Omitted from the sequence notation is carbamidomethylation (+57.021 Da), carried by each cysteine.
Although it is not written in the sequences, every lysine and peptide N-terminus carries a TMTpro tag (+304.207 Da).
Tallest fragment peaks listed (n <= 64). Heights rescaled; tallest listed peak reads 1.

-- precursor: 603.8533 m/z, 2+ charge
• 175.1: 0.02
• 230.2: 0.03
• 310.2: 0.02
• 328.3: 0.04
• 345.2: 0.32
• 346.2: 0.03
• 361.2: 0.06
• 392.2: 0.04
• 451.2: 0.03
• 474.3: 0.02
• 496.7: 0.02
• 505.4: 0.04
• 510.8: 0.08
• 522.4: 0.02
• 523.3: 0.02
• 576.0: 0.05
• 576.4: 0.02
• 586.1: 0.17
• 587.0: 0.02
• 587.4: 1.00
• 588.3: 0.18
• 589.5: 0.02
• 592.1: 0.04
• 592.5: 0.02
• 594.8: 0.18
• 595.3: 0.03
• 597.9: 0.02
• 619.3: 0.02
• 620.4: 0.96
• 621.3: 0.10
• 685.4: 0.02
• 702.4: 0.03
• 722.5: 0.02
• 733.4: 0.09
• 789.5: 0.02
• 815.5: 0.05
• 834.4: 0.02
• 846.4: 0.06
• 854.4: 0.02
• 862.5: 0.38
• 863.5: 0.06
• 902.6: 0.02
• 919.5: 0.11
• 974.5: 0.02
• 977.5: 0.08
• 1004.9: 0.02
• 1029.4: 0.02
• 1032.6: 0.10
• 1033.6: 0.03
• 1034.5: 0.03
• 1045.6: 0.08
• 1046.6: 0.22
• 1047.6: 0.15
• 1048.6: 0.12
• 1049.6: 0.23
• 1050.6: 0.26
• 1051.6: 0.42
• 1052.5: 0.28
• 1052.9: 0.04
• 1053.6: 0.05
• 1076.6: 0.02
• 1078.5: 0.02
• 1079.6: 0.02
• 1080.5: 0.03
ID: SLDLEGLR
Est. probability: 99%
Runners-up: nothing close
Modifications: only the fixed ones; Chemical formula: C46[13C]7H92N12[15N]2O17; Explained intensity: 56%; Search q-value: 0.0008; From protein: Integrator complex assembly factor BRAT1 (BRAT1, Q6PJG6); Location: 778-785; Taxon: Homo sapiens; Measured neutral mass: 1205.692 Da; Residues whose order the peaks leave open: none
Peak identities: y1 175.1 | y3-NH3 328.3 | y3 345.2 | b1 392.2 | y4 474.3 | b2 505.4 | y5 587.4 | y5 isotope 588.3 | prec-H2O++ 594.8 | b3 620.4 | b3 isotope 621.3 | y6 702.4 | b4 733.4 | y7 815.5 | b5 862.5 | b5 isotope 863.5 | b6 919.5 | b7 1032.6 | b7 isotope 1033.6

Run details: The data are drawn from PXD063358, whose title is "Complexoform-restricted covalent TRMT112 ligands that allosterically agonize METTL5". The sample analysed here came from Homo sapiens. Recorded for this sample: strain: Ramos; material: cells; extract: streptavidin enrichment of probe-labelled proteins (protein-directed ABPP); method: TMT multiplex, MS3, Orbitrap; multiplexed conditions: DMSO or competitors FWG-1A, FWG-1B, FWG-2A, FWG-2B (50 µM, 3 h) followed by alkyne probes FWG-3A, FWG-3B, FWG-4A, FWG-4B (10 µM, 1 h); fraction: 06. The proteins underwent trypsin digestion. Fragmentation | CID. Fragment tolerance: 0.5 m/z.